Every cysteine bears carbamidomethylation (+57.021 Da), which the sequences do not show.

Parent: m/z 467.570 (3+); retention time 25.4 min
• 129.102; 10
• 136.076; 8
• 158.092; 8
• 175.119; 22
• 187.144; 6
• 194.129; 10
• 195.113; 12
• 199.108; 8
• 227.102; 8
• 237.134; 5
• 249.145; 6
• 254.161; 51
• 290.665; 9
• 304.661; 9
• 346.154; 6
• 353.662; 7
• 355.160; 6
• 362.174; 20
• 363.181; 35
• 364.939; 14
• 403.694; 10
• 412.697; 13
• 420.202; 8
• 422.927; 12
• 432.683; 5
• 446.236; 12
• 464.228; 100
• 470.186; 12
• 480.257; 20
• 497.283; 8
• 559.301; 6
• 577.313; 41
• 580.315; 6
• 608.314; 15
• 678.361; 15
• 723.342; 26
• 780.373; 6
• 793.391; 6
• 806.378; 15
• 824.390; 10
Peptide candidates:
1) PRPEQDTLTGMR | confident, 99%
Explained intensity: 78%; Bonds covered: 8 of 11; Protein's organism: Homo sapiens; Precursor neutral mass: 1399.688 Da; Residues the ladder does not order: P1-R2, P3-E4, G10-M11
Matched peaks: 464.228 y4, 254.161 b2, 577.313 y5, 363.181 y3, 723.342 b6, 175.119 y1, 362.174 b6^2, 480.257 b4, 608.314 b5, 806.378 b7-H2O, 678.361 y6, 412.697 b7^2, 470.186 internal-PEQD, 824.390 b7, 403.694 b7-H2O^2, 304.661 b5^2, 199.108 internal-PE-CO, 158.092 y1-NH3, 227.102 internal-PE, 353.662 b6-NH3^2, 793.391 y7, 346.154 y3-NH3, 559.301 y5-H2O, 355.160 internal-PEQ, 237.134 b2-NH3

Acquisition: The origin of the sample is Homo sapiens. Proteins were subjected to digestion with trypsin. Fragment ions were generated by HCD.